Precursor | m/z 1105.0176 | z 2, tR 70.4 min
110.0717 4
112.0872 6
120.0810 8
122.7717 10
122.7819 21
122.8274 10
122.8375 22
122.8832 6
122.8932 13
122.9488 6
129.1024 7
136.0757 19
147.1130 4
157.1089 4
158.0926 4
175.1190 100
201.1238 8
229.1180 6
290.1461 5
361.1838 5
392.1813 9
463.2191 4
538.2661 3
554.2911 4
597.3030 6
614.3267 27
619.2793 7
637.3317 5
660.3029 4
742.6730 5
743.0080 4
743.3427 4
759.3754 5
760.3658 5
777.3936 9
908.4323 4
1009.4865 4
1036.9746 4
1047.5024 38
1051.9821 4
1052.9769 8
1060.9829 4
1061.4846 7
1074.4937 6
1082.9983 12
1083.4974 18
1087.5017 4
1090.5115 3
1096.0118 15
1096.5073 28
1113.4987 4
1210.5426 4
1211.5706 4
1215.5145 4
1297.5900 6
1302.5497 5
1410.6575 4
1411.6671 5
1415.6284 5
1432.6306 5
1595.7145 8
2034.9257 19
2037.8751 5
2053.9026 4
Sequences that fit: not identified
Neutral mass: 2208.021 Da

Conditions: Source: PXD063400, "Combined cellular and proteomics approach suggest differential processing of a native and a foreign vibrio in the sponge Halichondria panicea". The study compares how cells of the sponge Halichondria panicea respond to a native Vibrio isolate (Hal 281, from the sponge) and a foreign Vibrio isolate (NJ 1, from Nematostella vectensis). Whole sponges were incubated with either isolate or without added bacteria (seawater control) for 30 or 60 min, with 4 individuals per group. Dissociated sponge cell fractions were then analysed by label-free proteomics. The digesting enzyme was trypsin. Instrument: Q Exactive Plus; fragmentation: HCD.